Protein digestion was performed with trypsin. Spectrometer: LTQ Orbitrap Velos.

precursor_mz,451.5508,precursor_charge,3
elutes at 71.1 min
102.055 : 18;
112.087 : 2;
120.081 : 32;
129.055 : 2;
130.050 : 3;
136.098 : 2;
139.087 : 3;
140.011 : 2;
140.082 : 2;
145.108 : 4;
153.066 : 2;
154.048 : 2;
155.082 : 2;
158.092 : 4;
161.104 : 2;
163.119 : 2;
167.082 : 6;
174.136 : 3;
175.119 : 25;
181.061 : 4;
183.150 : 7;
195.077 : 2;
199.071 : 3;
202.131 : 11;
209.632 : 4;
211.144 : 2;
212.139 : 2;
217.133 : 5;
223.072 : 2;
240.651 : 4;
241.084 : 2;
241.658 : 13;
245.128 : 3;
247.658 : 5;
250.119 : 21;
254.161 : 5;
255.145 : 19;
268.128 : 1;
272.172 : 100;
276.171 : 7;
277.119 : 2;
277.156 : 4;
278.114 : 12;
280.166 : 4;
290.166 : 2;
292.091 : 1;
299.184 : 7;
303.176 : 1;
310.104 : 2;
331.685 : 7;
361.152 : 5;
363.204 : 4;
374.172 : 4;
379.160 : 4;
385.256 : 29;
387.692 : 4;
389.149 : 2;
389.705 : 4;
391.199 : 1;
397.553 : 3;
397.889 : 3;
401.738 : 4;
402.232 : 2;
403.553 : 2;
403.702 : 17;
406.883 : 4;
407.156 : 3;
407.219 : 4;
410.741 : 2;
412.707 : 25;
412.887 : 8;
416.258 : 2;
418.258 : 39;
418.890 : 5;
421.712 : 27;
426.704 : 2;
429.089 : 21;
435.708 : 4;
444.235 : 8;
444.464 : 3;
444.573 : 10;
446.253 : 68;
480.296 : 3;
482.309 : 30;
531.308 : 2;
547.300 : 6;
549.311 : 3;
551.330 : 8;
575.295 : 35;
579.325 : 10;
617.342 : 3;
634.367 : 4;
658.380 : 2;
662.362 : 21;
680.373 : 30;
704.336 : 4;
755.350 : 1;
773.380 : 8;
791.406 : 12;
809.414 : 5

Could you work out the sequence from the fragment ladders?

The precursor at m/z 451.5508, charge 3+, has a neutral mass of 1351.631 Da.

From a start of water plus a proton (19.018), the y ions read from the C-terminal end:
y1 175.119: +156.101 = R
y2 272.172: +97.053 = P
y3 385.256: +113.084 = L/I
y4 482.309: +97.053 = P
The last y ion falls 870.33 short of MH+, which corresponds to a stretch that the mass alone does not identify

b fragments, read from the N-terminus, starting with one proton (1.007):
b1 202.131: +201.124 = G with the terminal +144.10
b2 299.184: +97.053 = P
b3 446.253: +147.069 = F
b4 575.295: +129.042 = E
b5 704.336: +129.041 = E

Joining the ladders at b 704.336 and y 482.309: 167.00 = S(+79.97)

Assigned peptide [iTRAQ4plex]-GPFEES[Phospho]PLPR, theoretical mass 1351.630 Da. Caveat: nothing in these steps tells L from I.

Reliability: firm
Peak labels: y1 (175.12), y2 (272.17), y3 (385.26), y4 (482.31), y4^2 (241.66), b1 (202.13), b2 (299.18), b3 (446.25), b4 (575.30), b5 (704.34), y1-17 (158.09), y2-18 (254.16), y2-17 (255.15), y5-98 (551.33), y5-98^2 (276.17), y6-98 (680.37), y7-98 (809.41), a1 (174.14), a3 (418.26), a4 (547.30), prec-98^3 (418.89), internal PL-28 (183.15), internal PL (211.14), internal PF-28 (217.13), internal PF (245.13), internal FE (277.12), internal PFE (374.17), Imm-E (102.06), Imm-R-17 (112.09), Imm-F (120.08), tag ion (145.11)